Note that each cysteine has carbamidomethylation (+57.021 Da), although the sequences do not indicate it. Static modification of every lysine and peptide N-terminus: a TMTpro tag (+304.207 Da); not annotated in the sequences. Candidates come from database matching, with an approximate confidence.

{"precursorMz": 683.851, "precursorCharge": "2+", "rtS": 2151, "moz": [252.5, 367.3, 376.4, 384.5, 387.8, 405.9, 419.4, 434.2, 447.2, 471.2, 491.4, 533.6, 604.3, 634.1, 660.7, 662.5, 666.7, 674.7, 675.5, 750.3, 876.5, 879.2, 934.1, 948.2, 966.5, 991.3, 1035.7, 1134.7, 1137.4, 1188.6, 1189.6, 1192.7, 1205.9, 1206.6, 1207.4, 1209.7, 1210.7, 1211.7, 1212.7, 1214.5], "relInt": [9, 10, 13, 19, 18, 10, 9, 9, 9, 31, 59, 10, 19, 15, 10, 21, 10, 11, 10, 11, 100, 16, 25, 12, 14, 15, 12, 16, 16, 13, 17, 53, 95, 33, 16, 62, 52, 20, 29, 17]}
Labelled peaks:
- 876.5: y8
- 991.3: y9
- 376.4: b1
- 491.4: b2
- 604.3: b3
- 966.5: b7
- 1192.7: b9
- 471.2: y4-17
Best hit: ADLSGMSPER
Est. probability: 0.99
Could also be: none
Molecular formula: C50[13C]7H96N14[15N]2O20S
Calculated mass: 1365.6883 Da
Share of listed intensity explained: 32%
Bonds covered: 5 of 9
Residues whose order the peaks leave open: S4-S7, P8-E9

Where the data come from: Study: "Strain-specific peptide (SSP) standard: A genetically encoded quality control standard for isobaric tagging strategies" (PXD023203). Origin (species): Mus musculus. Recorded for this sample: material: liver; mixed channels: liver from 8 mouse strains (129S1/SvImJ, A/J, C57BL/6J, CAST/EiJ, NOD/ShiLtJ, NZO/HlLtJ, PWK/PhJ, WSB/EiJ). Enzyme used for proteolysis: trypsin. Peptides were fragmented with CID and the spectra were recorded on Orbitrap Eclipse. Fragments were measured at unit resolution, so match them within 0.5 m/z.